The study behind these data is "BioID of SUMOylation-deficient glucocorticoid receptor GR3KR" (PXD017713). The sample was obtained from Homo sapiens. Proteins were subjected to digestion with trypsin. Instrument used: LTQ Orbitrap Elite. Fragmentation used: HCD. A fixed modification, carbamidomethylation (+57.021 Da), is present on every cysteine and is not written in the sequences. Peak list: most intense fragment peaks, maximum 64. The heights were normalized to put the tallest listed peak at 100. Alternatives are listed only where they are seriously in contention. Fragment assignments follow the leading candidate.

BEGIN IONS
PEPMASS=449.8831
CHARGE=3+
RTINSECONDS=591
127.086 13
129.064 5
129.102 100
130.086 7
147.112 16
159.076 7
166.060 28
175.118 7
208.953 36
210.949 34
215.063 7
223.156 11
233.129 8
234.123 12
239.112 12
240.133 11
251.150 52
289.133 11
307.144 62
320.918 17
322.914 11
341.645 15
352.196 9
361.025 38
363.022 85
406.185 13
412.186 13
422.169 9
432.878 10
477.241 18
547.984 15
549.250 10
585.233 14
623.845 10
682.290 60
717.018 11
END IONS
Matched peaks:
  147.112 y1
  307.144 y2
  422.169 y3
  585.233 y4
  682.290 y5
  341.645 y5++
  549.250 y9++
  412.186 y10+++
  251.150 b2
  352.196 b3
  129.102 y1-H2O
  130.086 y1-NH3
  289.133 y2-H2O
  223.156 a2
Interpretation: IHTGEKPYDCK
Confidence: firm, 99%
Next best: none in contention
Mods: only the fixed ones; Chemical formula: C58H90N16O19S; Monoisotopic mass: 1346.6289 Da; Error: -1.0 ppm; Matched intensity: 49%; Order not fixed by the main ion series: G4-K6